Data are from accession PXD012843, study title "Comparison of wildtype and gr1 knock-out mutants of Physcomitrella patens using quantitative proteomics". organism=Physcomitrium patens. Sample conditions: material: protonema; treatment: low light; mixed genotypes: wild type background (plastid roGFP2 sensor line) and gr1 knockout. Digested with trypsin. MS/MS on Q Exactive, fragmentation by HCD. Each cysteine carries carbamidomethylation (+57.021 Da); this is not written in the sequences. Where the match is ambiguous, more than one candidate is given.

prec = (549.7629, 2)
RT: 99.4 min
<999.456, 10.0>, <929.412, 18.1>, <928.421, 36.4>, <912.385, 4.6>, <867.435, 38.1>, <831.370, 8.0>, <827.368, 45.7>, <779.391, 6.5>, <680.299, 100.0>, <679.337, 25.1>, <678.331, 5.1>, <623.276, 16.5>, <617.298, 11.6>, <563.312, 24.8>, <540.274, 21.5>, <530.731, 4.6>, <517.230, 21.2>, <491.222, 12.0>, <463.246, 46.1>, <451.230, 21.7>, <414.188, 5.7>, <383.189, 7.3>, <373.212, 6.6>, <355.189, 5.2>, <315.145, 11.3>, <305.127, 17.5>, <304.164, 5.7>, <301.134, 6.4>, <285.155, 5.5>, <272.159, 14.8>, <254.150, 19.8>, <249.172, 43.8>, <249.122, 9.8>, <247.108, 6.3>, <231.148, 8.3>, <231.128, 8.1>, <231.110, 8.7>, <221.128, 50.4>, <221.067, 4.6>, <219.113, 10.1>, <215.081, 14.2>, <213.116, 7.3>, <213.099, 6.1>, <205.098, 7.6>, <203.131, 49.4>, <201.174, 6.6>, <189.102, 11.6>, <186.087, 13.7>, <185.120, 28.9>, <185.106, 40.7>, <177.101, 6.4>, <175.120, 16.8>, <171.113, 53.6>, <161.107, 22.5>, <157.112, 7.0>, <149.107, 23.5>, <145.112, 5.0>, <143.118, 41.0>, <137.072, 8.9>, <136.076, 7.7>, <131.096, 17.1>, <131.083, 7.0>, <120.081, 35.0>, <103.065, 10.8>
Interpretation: VATFGGDFER
Confidence: firm, 99%
Other contenders: none
Modified residues: none; Calculated mass: 1097.5142 Da; Precursor error: -2.7 ppm; Explained intensity: 37%; Protein: Protein disulfide-isomerase (LOC112275022, A0A2K1IN50); Protein positions: 253-262; Species: Physcomitrium patens
Peak annotations:
y6 680.299
b2 171.113
y7 827.368
a2 143.118
y8 928.421
imm F 120.081
y3 451.230
b3-H2O 254.150
y1 175.120
y5 623.276
b3 272.159
y9-H2O 2+ 491.222
y9 999.456
y7 2+ 414.188
y2 304.164